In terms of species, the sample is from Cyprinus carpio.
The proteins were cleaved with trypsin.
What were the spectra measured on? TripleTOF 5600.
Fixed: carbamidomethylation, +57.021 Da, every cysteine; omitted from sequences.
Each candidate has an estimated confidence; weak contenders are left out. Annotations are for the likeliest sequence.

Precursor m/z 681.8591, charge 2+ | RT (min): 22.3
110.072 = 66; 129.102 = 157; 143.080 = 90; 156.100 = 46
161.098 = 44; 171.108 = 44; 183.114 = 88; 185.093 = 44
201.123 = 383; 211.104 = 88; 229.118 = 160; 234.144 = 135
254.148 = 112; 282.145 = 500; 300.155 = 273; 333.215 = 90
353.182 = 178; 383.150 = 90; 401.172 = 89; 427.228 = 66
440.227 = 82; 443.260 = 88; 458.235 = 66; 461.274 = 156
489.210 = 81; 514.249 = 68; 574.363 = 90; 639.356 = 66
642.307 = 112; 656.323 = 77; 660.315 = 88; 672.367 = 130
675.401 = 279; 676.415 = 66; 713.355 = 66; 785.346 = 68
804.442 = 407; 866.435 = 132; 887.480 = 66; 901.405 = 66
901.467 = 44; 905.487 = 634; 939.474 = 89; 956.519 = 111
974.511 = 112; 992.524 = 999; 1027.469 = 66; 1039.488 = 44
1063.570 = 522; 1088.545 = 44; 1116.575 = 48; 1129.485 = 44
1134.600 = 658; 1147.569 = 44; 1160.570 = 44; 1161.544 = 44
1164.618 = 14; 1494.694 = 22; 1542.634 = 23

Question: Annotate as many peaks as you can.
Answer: y1-H2O (129.102); internal AA (143.080); a2 (201.123); b2-H2O (211.104); b2 (229.118); y2 (234.144); b3-H2O (282.145); b3 (300.155); y3 (333.215); b4-H2O (353.182); y4-H2O (443.260); y4 (461.274); y5 (574.363); y6 (675.401); y7 (804.442); y8-H2O (887.480); y8 (905.487); y9-H2O (974.511); y9 (992.524); y10 (1063.570); y11-H2O (1116.575); y11 (1134.600)

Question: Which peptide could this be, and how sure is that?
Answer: EVAASTETLQVSK
Chance of being right: 0.99

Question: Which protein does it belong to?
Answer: Keratin 15 (LOC109051528, A0A8C2KGD9), residues 314 to 326 (other genes whose proteins hold it: 8).